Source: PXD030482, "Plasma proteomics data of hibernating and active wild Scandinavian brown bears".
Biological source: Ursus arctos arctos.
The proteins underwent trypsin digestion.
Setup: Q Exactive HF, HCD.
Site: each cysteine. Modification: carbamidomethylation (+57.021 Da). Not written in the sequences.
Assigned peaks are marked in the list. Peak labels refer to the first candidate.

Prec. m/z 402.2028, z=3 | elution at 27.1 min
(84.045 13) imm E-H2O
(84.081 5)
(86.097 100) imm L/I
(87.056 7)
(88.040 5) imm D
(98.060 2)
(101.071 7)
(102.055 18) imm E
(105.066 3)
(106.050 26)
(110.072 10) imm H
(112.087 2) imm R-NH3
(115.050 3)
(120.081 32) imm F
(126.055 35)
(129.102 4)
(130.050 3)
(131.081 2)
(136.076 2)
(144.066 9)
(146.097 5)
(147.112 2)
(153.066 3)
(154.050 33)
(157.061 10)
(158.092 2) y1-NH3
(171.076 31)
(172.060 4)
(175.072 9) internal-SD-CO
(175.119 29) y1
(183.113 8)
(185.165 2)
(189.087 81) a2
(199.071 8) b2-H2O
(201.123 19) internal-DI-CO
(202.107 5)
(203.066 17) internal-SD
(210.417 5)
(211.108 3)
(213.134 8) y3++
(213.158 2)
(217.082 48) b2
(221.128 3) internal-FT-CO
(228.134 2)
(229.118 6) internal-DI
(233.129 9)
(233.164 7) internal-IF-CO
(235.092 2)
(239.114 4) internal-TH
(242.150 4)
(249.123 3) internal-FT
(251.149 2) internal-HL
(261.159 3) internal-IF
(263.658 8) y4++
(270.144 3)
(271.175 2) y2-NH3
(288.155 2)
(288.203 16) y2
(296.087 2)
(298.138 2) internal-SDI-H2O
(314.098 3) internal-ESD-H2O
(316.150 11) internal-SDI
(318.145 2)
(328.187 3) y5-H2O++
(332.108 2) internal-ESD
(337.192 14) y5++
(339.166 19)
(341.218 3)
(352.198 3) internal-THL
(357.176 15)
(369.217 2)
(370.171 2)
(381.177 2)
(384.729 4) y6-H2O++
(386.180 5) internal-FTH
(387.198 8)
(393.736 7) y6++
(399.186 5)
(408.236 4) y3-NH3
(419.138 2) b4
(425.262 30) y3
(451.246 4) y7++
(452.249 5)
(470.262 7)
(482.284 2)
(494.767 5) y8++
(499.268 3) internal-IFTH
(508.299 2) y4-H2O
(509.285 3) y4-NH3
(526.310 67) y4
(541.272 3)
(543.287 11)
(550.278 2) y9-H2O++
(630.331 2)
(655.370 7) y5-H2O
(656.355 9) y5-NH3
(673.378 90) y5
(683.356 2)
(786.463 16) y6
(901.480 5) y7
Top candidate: SESDIFTHLR (confidence 99%)
Explained intensity: 69%
Bonds covered: 8 of 9
Measured neutral mass: 1203.587 Da
Cleavage: one end was not made by the enzyme